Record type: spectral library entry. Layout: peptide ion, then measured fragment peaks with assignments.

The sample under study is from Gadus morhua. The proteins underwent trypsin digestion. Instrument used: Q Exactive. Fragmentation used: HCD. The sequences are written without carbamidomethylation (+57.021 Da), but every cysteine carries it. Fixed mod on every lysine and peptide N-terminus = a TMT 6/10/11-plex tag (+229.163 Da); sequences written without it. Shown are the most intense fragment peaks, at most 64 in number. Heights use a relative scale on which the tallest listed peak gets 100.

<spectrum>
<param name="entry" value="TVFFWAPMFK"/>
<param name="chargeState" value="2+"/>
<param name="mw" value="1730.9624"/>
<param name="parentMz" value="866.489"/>
<mz>110.072 120.081 125.222 125.233 125.243 125.272 125.279 125.282 125.291 125.298 125.301 125.320 136.076 159.092 173.149 175.119 176.160 183.149 186.153 188.160 201.123 211.144 229.100 230.170 248.181 262.150 287.191 303.223 331.218 359.212 376.275 386.260 402.291 412.275 430.286 458.281 501.041 523.344 529.318 549.360 577.355 594.312 596.321 600.355 654.385 696.428 724.423 747.424 750.436 751.437 818.461 822.474 882.507 910.503 946.523 981.539 1008.553 1017.568 1132.596 1155.622 1302.687 1574.841 1576.845 1577.853</mz>
<intensity>10 37 6 6 16 4 4 9 5 4 7 4 10 10 6 7 6 5 4 6 4 6 5 82 35 4 7 9 36 4 44 6 15 4 37 4 5 24 7 13 49 4 5 22 6 16 47 18 5 100 9 38 13 26 9 27 12 8 8 8 7 4 4 5</intensity>
<annotation>"" "imm F" "" "" "" "" "" "" "" "" "" "" "" "imm W" "" "" "" "" "" "" "" "" "int. PM" "intact tag" "" "" "" "a1" "b1" "" "y1" "" "a2" "b2-H2O" "b2" "" "" "y2" "" "a3" "b3" "" "" "" "y3" "a4" "b4" "" "" "y4" "" "y5" "a5" "b5" "" "b6" "y6" "" "" "y7" "y8" "" "" ""</annotation>
</spectrum>
Reliability: secure, 99%

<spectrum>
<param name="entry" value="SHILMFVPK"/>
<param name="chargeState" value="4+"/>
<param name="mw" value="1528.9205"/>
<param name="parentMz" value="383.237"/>
<mz>110.072 113.564 120.081 125.204 125.224 125.231 125.238 125.240 125.243 125.251 125.260 125.272 125.281 125.289 125.300 169.134 188.160 213.637 217.137 227.175 227.634 230.170 236.666 237.168 245.132 247.197 248.181 251.121 270.179 284.176 313.243 316.198 317.202 318.213 326.721 331.254 340.216 340.718 359.249 375.272 376.275 386.260 392.241 406.238 426.266 436.250 453.257 454.261 455.317 465.775 472.325 473.328 500.893 501.052 501.201 539.350 566.342 567.345 611.433 652.435 680.429 783.476 811.470 1333.293</mz>
<intensity>1 1 46 1 2 1 1 2 3 2 1 2 5 2 3 2 1 5 2 1 7 24 1 36 1 1 5 2 8 54 1 1 7 2 17 2 3 69 2 2 74 3 4 8 6 4 3 100 1 2 3 99 2 3 2 6 1 66 2 2 30 2 12 1</intensity>
<annotation>"imm H" "" "imm F" "" "" "" "" "" "" "" "" "" "" "" "" "" "" "" "int. LM-CO" "int. IL" "b2²⁺" "intact tag" "" "y2²⁺" "int. LM" "" "" "" "" "b3²⁺" "" "" "b1" "" "" "" "" "b4²⁺" "y1-NH3" "" "y1" "" "" "b5²⁺" "a2" "b2-H2O" "" "b2" "y2-H2O" "" "" "y2" "" "" "" "a3" "" "b3" "" "a4" "b4" "a5" "b5" ""</annotation>
</spectrum>
Reliability: secure, 99%

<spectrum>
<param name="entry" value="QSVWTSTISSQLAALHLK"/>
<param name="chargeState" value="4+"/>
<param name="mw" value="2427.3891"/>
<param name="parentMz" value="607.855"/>
<mz>110.072 125.223 125.242 125.279 125.299 132.081 143.082 159.092 171.076 187.087 187.144 216.098 223.155 230.170 238.155 248.181 251.150 254.114 256.166 284.160 285.119 303.130 313.713 322.187 358.228 365.708 370.255 376.275 405.774 416.214 416.232 427.250 441.292 441.737 445.260 487.251 489.360 497.834 516.334 526.319 544.329 553.349 555.361 558.288 601.351 605.380 613.351 626.419 648.895 684.388 702.400 705.438 730.409 739.503 810.540 813.446 831.456 881.577 900.479 918.488 994.661 1001.526 1019.536 2004.175</mz>
<intensity>14 4 7 6 7 4 5 53 9 13 12 9 4 18 5 8 6 6 4 5 6 10 20 4 17 10 5 59 6 7 7 7 9 5 44 6 64 9 18 13 100 5 5 7 7 10 5 73 23 11 15 6 47 29 31 7 17 31 13 6 11 15 6 4</intensity>
<annotation>"imm H" "" "" "" "" "" "int. AA" "imm W" "" "" "" "int. SQ" "int. LH-CO" "intact tag" "" "" "int. LH" "" "int. LAA" "" "int. SSQ-H2O" "int. SSQ" "y3²⁺" "int. ALH" "b1" "" "y4²⁺" "y1" "y5²⁺" "int. ISSQ" "" "b2-H2O" "y6²⁺" "" "b2" "" "y2" "y7²⁺" "a3" "b3-H2O" "b3" "y8-NH3²⁺" "" "" "" "y9²⁺" "" "y3" "y10²⁺" "" "" "y11²⁺" "b4" "y4" "y5" "b5-H2O" "b5" "y6" "b6-H2O" "b6" "y7" "b7-H2O" "b7" ""</annotation>
</spectrum>
Reliability: secure, 99%

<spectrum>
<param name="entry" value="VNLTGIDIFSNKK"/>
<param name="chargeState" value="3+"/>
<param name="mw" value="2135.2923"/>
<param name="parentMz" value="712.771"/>
<mz>110.072 120.081 125.238 125.277 125.297 136.076 173.149 176.159 188.159 197.651 200.139 216.098 228.134 230.170 248.181 283.140 301.243 329.238 376.275 442.321 443.281 463.307 467.808 501.027 528.370 534.345 541.342 541.391 556.365 597.323 597.884 640.459 647.428 655.398 657.413 668.360 683.435 683.935 697.481 707.098 740.450 783.528 790.974 791.475 811.524 815.428 827.518 829.534 848.017 881.521 904.537 905.039 934.608 942.546 954.073 979.613 986.493 989.590 990.090 1055.631 1081.677 1309.787 1823.046 1827.069</mz>
<intensity>18 37 13 13 5 17 8 6 5 6 7 5 6 100 60 5 23 30 31 7 25 13 9 6 10 26 8 15 16 13 27 10 18 5 13 20 9 10 10 10 9 6 8 10 34 6 6 12 5 5 12 16 16 37 7 6 9 11 37 6 15 8 7 5</intensity>
<annotation>"" "imm F" "" "" "" "" "" "" "" "" "" "" "" "intact tag" "" "" "a1" "b1" "y1" "" "b2" "" "y4²⁺" "" "a3" "" "y5²⁺" "" "b3" "" "y6²⁺" "" "" "y7²⁺" "b4" "" "" "" "" "parent-NH3³⁺" "y9²⁺" "" "y10²⁺" "y10²⁺ iso1" "" "" "b6" "" "" "" "y12²⁺" "y12²⁺ iso1" "y4" "b7" "" "" "" "" "" "b8" "y5" "y7" "" ""</annotation>
</spectrum>
Reliability: secure, 99%